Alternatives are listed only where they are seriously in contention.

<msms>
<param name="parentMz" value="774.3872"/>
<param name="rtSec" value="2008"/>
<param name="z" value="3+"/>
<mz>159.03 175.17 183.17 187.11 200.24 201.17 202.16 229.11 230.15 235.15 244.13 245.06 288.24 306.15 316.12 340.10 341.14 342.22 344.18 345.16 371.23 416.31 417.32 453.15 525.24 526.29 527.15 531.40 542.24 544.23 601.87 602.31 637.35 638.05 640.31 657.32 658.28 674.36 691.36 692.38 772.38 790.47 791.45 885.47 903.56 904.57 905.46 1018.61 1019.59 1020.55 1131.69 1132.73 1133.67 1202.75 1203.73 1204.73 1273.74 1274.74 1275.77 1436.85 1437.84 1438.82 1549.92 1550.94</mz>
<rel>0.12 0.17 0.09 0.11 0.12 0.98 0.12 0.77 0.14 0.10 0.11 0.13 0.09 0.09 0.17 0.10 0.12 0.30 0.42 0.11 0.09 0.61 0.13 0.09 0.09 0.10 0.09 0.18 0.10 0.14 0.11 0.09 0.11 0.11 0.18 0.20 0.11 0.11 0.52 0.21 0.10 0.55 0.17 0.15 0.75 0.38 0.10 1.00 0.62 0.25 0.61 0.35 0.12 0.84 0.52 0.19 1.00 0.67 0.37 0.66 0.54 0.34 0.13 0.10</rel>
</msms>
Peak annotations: 175.17 y(1), 288.24 y(2), 416.31 y(3), 531.40 y(4), 691.36 y(5), 790.47 y(6), 903.56 y(7), 1018.61 y(8), 1131.69 y(9), 1202.75 y(10), 601.87 y(10)^2, 1273.74 y(11), 637.35 y(11)^2, 1436.85 y(12), 1549.92 y(13), 229.11 b(2), 344.18 b(3), 544.23 b(5), 772.38 b(7), 885.47 b(8), 674.36 y(5)-NH3, 526.29 b(5)-H2O, 640.31 b(6)-H2O, 201.17 a(2), 316.12 a(3), 417.32 y(3) iso1, 692.38 y(5) iso1, 791.45 y(6) iso1, 904.57 y(7) iso1, 1019.59 y(8) iso1, 1132.73 y(9) iso1, 1203.73 y(10) iso1, 1274.74 y(11) iso1, 1437.84 y(12) iso1, 1550.94 y(13) iso1
Plausible peptides: {"VEDAENNLYAAIDLVC[Carbamidomethyl]DKIR": 0.99}
Molecular formula: C99H161N27O35S
Precursor error: +1.2 ppm
Matched intensity: 78%
Cleavages seen: 16 of 19
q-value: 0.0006

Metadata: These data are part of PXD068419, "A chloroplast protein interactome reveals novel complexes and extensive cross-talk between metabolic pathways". Organism: Chlamydomonas reinhardtii. Recorded for this sample: material: cells; genotype: expressing Venus-3xFLAG-tagged chloroplast protein; treatment: anti-FLAG affinity purification; medium: TP medium, air bubbling, 150 umol photons m-2 s-1 light; extract: FLAG pull-down eluate, in-gel tryptic digest. The protein sample was treated with trypsin for digestion. The instrument used was Orbitrap Fusion Lumos. Fragments were measured at unit resolution, so match them within 0.5 m/z.